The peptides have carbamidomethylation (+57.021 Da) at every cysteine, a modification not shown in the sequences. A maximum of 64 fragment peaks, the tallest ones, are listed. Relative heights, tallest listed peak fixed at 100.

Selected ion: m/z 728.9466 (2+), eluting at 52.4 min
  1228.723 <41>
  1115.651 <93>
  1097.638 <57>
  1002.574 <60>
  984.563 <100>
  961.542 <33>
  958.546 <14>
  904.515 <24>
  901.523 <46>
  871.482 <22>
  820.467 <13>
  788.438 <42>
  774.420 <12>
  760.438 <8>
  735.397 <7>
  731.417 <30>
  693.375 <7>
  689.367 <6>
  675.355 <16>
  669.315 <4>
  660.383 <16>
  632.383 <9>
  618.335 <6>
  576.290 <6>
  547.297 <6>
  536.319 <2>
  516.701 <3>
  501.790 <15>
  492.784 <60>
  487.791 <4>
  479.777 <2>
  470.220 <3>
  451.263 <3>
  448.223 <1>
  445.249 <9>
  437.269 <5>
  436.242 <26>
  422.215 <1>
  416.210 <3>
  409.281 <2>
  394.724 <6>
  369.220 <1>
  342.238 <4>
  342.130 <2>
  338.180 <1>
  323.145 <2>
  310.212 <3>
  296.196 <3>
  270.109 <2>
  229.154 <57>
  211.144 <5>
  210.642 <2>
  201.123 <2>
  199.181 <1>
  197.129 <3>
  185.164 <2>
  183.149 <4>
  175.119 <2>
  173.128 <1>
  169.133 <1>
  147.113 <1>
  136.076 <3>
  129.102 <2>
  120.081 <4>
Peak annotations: 229.154 y2 +PL, 342.238 y3 +L, 211.144 b2 +IP, 310.212 b3 +V, 409.281 b4 +V, 660.383 b7 +GGH, 731.417 b8 +A, 788.438 b9 +G, 394.724 b9^2+, 901.523 b10 +I, 451.263 b10^2+, 1002.574 b11 +T, 501.790 b11^2+, 1115.651 b12 +I, 984.563 b11-H2O, 492.784 b11-H2O^2+, 1097.638 b12-H2O, 183.149 a2, 632.383 a7, 169.133 int PV-CO, 197.129 int PV, 296.196 int PVV, 323.145 int GGHA, 547.297 int PVVGGH
Call: IPVVGGHAGITILPL
Chance of being right: 0.99
Mods: none | Mass error: -1.8 ppm | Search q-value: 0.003 | Precursor neutral mass: 1455.879 Da | Order not shown by the fragments: I1-P2, G5-H7, P14-L15

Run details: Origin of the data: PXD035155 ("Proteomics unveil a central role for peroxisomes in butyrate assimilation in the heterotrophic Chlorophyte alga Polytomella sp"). Organism of origin: Polytomella sp. SAG 198.80. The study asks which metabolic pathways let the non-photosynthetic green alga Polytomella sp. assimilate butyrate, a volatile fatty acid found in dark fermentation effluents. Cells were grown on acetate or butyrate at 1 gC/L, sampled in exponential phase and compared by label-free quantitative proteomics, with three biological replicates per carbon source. The sample: strain: SAG 198.80; material: cells; medium: HBP medium with butyrate (1 gC/L); time: exponential growth phase. Protease for the digest: trypsin. The peptides were measured on Q Exactive HF.